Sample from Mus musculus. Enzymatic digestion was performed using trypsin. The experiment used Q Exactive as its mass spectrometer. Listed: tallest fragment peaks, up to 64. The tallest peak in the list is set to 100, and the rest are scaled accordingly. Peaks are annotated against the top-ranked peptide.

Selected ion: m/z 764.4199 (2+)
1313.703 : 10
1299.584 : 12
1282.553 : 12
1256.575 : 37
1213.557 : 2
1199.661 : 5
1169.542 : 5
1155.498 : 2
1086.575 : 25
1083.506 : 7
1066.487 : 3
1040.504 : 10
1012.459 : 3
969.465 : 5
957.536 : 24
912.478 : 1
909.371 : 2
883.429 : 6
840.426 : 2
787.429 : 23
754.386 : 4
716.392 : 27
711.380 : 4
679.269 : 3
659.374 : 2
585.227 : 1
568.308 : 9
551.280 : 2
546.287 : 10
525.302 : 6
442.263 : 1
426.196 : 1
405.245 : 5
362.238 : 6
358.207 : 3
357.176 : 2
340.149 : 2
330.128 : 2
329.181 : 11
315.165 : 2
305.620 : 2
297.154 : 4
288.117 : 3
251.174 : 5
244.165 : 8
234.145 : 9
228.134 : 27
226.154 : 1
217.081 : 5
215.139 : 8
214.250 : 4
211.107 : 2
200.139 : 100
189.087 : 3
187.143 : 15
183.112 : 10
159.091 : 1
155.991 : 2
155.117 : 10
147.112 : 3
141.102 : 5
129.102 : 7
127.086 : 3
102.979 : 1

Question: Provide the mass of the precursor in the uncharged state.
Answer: Evaluating 2 × (m/z − 1.00728) gives 1526.825 Da.

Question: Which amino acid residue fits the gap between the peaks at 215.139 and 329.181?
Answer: The difference is 114.042, which corresponds to asparagine (N), residue mass 114.043.

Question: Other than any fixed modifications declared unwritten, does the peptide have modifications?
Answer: Yes, it has acetylation on K6.

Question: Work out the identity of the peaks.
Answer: 147.112 y1 +K; 244.165 y2 +P; 358.207 y3 +N; 546.287 y5 +ST; 659.374 y6 +I; 716.392 y7 +G; 787.429 y8 +A; 957.536 y9 +K(+42.01); 1086.575 y10 +E; 1199.661 y11 +L; 1313.703 y12 +N; 215.139 b2 +TL; 329.181 b3 +N; 442.263 b4 +L; 129.102 y1-H2O; 226.154 y2-H2O; 187.143 a2; 357.176 NLE internal

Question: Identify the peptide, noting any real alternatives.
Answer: TLNLEK(+42.01)AGISTNPK
Confidence: secure, 99%
Other contenders: none

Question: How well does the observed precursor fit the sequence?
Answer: Error -3.4 ppm vs. calculated m/z 764.4225.